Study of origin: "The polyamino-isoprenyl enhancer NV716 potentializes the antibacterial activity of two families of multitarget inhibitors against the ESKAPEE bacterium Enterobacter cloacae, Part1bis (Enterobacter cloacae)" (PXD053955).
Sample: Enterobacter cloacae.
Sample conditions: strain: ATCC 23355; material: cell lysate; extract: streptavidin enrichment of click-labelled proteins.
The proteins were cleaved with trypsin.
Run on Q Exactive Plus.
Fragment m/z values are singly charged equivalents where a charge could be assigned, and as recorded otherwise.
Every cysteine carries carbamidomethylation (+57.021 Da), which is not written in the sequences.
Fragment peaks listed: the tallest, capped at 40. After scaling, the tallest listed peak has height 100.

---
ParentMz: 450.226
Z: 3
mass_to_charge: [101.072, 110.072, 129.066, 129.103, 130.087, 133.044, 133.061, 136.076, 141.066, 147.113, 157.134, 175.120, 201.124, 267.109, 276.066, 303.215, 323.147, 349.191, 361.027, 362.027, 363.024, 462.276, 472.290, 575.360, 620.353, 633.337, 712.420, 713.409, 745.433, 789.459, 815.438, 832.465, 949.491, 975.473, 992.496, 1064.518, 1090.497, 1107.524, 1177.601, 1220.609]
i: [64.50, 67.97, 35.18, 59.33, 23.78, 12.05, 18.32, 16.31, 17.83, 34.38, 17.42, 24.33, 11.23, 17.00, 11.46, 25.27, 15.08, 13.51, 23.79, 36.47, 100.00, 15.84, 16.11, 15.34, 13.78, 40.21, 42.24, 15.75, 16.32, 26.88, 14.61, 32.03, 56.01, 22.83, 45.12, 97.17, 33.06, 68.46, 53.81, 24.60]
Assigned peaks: 147.113 y1, 303.215 y2, 745.433 y6, 832.465 y7, 992.496 y8, 1107.524 y9, 1220.609 y10, 129.066 b2, 129.103 y1-H2O, 130.087 y1-NH3, 815.438 y7-NH3, 975.473 y8-NH3, 1090.497 y9-NH3, 101.072 a2, 133.044 imm. C(cam)
Best hit: GALDCSGVK[Carbamyl]DRK
Chance of being right: 85%
Close rivals: anything else - 15%
PTMs: carbamylation on K9; Molecular formula: C53H93N19O20S; Explained intensity: 39%; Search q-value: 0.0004; From protein: Small ribosomal subunit protein uS12 (rpsL, A0A0M2G5R4); Position in protein: 100-111; Neutral mass: 1347.656 Da; Residues whose order the peaks leave open: G1-A2, G7-D10